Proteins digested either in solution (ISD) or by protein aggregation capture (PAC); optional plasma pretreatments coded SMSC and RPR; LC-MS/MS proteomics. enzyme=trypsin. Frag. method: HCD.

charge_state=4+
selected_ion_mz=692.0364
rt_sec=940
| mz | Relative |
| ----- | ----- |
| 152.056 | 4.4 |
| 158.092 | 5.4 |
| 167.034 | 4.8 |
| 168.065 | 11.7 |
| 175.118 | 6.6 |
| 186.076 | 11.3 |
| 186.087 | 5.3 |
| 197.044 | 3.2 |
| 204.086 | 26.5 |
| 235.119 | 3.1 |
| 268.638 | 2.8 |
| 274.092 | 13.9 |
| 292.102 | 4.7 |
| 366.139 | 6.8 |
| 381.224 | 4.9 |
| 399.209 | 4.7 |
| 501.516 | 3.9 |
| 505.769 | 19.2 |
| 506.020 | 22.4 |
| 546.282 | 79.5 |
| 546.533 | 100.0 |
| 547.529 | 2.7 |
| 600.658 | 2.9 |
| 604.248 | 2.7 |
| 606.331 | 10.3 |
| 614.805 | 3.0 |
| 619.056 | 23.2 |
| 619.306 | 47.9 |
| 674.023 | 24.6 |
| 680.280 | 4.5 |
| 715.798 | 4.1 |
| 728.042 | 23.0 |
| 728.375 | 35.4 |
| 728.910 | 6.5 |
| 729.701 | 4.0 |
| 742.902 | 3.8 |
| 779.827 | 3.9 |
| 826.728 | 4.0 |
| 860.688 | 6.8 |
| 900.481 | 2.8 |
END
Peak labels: 381.224 is y3+ +PHK, 715.798 is y15++, 779.827 is y17++ +GA, 860.688 is y31+++, 186.087 is b2+ +NA, 680.280 is b7+, 604.248 is b16++, 158.092 is a2+
Interpretation: NAGDQHGGGGGGGGGAGAAGGGGGGENYDDPHK 0.60